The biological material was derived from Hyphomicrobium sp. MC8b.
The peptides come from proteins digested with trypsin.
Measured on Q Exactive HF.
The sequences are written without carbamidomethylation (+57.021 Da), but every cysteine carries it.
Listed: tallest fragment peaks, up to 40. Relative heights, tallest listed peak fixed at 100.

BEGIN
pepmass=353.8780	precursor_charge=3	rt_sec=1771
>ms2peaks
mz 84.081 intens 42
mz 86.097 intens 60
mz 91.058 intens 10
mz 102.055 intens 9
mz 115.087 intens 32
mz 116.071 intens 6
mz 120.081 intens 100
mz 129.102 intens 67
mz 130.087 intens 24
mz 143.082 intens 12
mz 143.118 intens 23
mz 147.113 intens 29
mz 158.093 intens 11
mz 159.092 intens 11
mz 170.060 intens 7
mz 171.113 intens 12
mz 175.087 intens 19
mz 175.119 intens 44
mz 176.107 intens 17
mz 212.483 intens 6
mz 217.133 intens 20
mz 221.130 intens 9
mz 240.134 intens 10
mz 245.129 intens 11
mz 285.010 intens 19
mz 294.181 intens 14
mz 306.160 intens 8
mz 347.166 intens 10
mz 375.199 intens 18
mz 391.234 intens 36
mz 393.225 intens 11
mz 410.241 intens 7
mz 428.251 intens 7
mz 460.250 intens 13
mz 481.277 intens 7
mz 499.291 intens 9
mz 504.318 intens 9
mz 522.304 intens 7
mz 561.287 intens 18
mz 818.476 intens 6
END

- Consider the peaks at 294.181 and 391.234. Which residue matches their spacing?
  The match is proline (P): gap 97.053, residue mass 97.053.

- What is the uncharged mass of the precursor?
  By the relation M = (m/z − 1.00728) × 3, M is 1058.612 Da.

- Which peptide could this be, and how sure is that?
  VAAGEKLPFK 99%

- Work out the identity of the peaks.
  y1 = 147.113; y2 = 294.181; y3 = 391.234; y4 = 504.318; y7 = 818.476; b2 = 171.113; y1-H2O = 129.102; y1-NH3 = 130.087; a2 = 143.118; int. GEKL = 428.251; K-NH3 immonium = 84.081; L/I immonium = 86.097; E immonium = 102.055; F immonium = 120.081

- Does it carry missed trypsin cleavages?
  The missed-cleavage count is 1, with no cut after K6.

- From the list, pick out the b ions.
  b2.